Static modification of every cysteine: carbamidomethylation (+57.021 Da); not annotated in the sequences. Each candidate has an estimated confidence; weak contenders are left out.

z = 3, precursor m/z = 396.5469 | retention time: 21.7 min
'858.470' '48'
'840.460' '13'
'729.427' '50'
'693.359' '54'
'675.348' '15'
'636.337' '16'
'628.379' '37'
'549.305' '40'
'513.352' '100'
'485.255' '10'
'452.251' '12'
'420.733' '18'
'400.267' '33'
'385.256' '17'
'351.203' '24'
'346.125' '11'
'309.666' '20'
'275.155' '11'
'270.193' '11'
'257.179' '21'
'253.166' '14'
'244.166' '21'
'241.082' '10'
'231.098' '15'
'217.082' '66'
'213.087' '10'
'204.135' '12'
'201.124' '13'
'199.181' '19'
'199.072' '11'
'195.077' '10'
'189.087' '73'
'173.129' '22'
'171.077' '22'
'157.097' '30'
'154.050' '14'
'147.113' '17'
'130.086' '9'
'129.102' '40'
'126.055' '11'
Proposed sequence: LSEETDIRPK
Chance of being right: 99%
Precursor error: -0.4 ppm
Matched intensity: 65%
Backbone bonds with an ion: 8 of 9
Residues the ladder does not order: L1-S2
Identified fragments: y1-H2O = 129.102, y1-NH3 = 130.086, y1 = 147.113, a2 = 173.129, internal-SE-CO = 189.087, internal-SE-H2O = 199.072, b2 = 201.124, internal-ET-H2O = 213.087, internal-SE = 217.082, internal-ET = 231.098, y2 = 244.166, y4++ = 257.179, internal-IR = 270.193, internal-SEE = 346.125, y3 = 400.267, y7-H2O++ = 420.733, y8-H2O++ = 485.255, y4 = 513.352, y5 = 628.379, y6 = 729.427, y7-H2O = 840.460, y7 = 858.470

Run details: The study covers Sulfurospirillum multivorans and Sulfurospirillum cavolei NBRC 109482. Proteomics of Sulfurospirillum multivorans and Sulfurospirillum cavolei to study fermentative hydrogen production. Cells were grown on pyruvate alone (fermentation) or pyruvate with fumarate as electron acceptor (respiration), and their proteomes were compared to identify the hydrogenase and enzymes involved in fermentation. Sample conditions: material: cells; extract: crude extract, short SDS gel cleanup. Protein cleavage by trypsin. The peptide ions were fragmented by HCD; the mass spectrometer was Orbitrap Fusion.